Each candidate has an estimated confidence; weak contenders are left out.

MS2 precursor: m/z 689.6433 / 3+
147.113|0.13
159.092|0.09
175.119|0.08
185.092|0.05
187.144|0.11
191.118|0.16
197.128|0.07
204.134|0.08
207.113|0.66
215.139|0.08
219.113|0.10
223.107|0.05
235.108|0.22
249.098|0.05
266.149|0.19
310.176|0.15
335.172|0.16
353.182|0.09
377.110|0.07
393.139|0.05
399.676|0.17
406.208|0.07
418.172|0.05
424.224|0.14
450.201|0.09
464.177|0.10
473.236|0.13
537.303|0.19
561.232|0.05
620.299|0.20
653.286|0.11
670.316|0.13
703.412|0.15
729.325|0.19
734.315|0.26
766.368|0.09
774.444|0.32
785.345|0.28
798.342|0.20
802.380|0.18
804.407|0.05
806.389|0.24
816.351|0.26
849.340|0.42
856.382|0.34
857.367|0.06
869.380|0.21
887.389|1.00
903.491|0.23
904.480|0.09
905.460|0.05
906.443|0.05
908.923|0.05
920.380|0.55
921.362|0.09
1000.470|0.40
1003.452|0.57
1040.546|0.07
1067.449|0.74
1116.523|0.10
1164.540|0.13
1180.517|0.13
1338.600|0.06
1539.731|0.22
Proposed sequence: AYGGDPPASAIFADNM[+15.9949]YYK [0.99]
Calculated monoisotopic mass: 2065.9091 Da
Mass error: -0.5 ppm
Explained intensity: 68%
Cleavages seen: 13 of 18
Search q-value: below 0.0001
Protein's organism: Sordaria macrospora
Neutral mass: 2065.908 Da
Residues the ladder does not order: A1-Y2, G3-D5, P7-A8, N15-M16
Peak assignments:
ion	m/z
y1	147.113
y2	310.176
y3	473.236
y5	734.315
y6	849.340
y7	920.380
y8	1067.449
y11	1338.600
y14 2+	802.380
b2	235.108
b5	464.177
b6	561.232
b8	729.325
b9	816.351
b10	887.389
b11	1000.470
y5-CH4SO	670.316
y6-CH4SO	785.345
y7-CH4SO	856.382
y8-CH4SO	1003.452
b9-H2O	798.342
b10-H2O	869.380
a2	207.113
int. FA-CO	191.118
int. FA	219.113
int. PPA	266.149
int. PPAS	353.182
int. DNM[+15.9949]	377.110
int. YGGD	393.139
int. PPASAI	537.303

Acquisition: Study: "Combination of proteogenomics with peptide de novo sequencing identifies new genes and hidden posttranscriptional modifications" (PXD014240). This sample is of Sordaria macrospora origin. Recorded for this sample: strain: R19027 (wild type); genotype: wild type; genome: PRJNA391581; material: mycelium; time: 7 days; medium: BMM liquid medium; method: trypsin digestion, pH 8. Protein digestion was performed with trypsin.